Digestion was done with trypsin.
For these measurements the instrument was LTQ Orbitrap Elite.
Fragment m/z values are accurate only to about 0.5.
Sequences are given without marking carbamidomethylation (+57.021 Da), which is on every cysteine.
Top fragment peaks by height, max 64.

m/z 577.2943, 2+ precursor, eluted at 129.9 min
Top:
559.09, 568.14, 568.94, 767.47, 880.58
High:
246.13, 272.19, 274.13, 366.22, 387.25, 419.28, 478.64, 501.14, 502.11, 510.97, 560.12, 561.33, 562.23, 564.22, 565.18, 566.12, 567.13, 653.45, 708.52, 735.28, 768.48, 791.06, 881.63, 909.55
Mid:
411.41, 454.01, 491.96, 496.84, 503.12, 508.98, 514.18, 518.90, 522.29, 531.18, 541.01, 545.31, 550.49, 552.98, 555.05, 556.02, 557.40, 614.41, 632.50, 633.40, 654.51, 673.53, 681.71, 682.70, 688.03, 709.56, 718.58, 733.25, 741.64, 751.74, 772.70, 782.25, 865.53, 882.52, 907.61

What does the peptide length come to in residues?
Length: 9 residues.

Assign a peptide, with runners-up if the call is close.
CLLNSFFPR (99%)

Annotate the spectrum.
  246.13 a2
  272.19 y2
  274.13 b2
  387.25 b3
  419.28 y3
  501.14 b4
  566.12 y4
  568.14 prec-H2O(2+)
  653.45 y5
  654.51 y5 M+1
  735.28 b6
  767.47 y6
  768.48 y6 M+1
  880.58 y7
  881.63 y7 M+1